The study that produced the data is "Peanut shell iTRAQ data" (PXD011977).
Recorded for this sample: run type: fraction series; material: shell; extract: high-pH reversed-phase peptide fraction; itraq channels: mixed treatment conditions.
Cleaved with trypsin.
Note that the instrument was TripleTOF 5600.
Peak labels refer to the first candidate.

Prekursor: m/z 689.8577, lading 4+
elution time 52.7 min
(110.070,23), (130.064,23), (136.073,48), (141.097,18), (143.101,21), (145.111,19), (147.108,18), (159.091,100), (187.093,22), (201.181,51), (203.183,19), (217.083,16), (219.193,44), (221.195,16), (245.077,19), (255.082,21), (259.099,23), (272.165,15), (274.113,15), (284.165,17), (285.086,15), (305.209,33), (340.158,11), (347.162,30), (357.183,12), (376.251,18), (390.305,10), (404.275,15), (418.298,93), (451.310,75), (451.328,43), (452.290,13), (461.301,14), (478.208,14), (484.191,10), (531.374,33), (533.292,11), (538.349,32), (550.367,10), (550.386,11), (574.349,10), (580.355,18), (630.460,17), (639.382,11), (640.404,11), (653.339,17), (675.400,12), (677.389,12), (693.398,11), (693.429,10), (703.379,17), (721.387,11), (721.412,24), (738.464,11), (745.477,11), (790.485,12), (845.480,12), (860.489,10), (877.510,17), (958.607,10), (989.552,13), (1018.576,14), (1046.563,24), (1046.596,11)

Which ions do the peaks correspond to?
451.310 (y(1) +K[iTRAQ8plex]), 538.349 (y(2) +S), 738.464 (y(4) +VT), 418.298 (b(1) +[iTRAQ8plex]-L), 531.374 (b(2) +L), 630.460 (b(3) +V), 745.477 (b(4) +D), 860.489 (b(5) +D), 989.552 (b(6) +E), 1046.563 (b(7) +G), 390.305 (a(1)), 1018.576 (a(7)), 159.091 (imm W)

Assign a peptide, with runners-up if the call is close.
{"[iTRAQ8plex]-LLVDDEGLGWDEAWDVTSK[iTRAQ8plex]": 0.99}